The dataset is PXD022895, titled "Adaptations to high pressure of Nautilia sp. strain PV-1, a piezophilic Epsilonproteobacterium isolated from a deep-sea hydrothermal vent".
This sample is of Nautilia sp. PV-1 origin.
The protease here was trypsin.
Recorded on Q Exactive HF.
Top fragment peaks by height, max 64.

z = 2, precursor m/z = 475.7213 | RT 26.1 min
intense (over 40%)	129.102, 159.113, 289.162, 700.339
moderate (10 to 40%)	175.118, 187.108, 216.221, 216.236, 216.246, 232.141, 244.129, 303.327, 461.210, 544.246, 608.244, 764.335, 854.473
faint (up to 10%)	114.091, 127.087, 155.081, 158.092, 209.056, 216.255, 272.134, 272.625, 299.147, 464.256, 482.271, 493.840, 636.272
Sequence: SVGVM[+15.9949]GDNR, 99%
Matched intensity: 64%
From protein: GMP synthase [glutamine-hydrolyzing] (guaA, B9L9S5)
Precursor neutral mass: 949.428 Da
Peak identities: 158.092 [y1-NH3], 159.113 [a2], 175.118 [y1], 187.108 [b2], 244.129 [b3], 272.134 [y2-NH3], 289.162 [y2], 461.210 [y4], 544.246 [y5-CH4SO], 608.244 [y5], 700.339 [y7-CH4SO], 764.335 [y7]